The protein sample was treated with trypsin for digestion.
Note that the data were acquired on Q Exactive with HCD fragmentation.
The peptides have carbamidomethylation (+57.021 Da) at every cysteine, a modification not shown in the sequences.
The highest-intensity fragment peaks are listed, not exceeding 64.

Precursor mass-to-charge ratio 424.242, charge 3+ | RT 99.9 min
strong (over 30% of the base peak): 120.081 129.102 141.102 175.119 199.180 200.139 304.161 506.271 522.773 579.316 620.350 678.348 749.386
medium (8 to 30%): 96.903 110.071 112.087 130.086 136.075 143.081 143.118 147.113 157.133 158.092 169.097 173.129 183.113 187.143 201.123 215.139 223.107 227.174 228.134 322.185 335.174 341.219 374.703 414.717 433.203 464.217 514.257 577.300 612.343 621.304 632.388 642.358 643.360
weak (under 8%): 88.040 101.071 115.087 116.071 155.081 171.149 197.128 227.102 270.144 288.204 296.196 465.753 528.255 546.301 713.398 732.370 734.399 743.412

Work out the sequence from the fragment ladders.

A precursor at m/z 424.242 with charge 3+ means a neutral mass of 1269.704 Da.

y ions in order from the C-terminus, measured from water plus a proton (19.018):
y1 175.119: +156.101 = R
y2 304.161: +129.042 = E
y3 433.203: +129.042 = E
Taking the last y ion from MH+ leaves 837.51 = residues not identified by this step

In the b series, reading runs from the N-terminus and begins at a proton (1.007):
b2 227.174: +226.167 = maybe L/I + L/I
b3 341.219: +114.045 = N

Across the two ladders, b 341.219 to the complement of y 433.203: 497.30 = residues not identified by this step

So far the sequence reads [226.167]N[497.30]EER, with masses in place of the unread parts.

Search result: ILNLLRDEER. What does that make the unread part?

IL weighs 226.168, for the gap of 226.167.
LLRD weighs 497.296, for the gap of 497.30.
The whole peptide comes to 1269.704 Da, against 1269.704 measured.

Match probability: 99%
Labelled peaks:
- a2+, 199.180
- y1+, 175.119
- y8++, 522.773
- y9++, 579.316
- y2+, 304.161
- b2+, 227.174
- b3+, 341.219
- y8-NH3++, 514.257
- y3+, 433.203
- imm(R-NH3), 112.087
- y1-NH3+, 158.092
- imm(D), 88.040
- y7++, 465.753